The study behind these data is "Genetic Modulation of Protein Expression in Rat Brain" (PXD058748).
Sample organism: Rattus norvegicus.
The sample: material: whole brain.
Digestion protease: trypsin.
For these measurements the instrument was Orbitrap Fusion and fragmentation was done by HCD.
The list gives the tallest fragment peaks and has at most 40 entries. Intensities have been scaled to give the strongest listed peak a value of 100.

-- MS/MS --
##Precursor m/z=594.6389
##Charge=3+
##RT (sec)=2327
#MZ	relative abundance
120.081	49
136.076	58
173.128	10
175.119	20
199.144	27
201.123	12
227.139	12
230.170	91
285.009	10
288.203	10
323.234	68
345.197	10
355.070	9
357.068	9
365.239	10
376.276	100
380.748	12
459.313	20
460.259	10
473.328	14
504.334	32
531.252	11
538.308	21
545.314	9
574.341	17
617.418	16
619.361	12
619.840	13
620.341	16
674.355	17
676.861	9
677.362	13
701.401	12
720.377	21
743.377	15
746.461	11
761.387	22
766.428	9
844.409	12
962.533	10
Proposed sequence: [Acetyl]-AAGTSNYWEDLRK[TMT6plex], 99%
Chemical formula: C76[13C]4H121N20[15N]O25
Calculated monoisotopic mass: 1780.8947 Da
Backbone bonds with an ion: 7 of 12
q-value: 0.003
Protein: Golgi SNAP receptor complex member 1 (Gosr1, Q62931)
Precursor neutral mass: 1780.895 Da
Residues the ladder does not order: A1-T4, W8-E9, L11-R12
Fragment ions: 136.076 imm. Y | 230.170 intact tag | 323.234 y_3(2+) | 376.276 y_1 | 380.748 y_4(2+) | 538.308 y_6(2+) | 619.840 y_7(2+) | 620.341 y_7(2+)+i | 676.861 y_8(2+) | 677.362 y_8(2+)+i | 720.377 y_9(2+)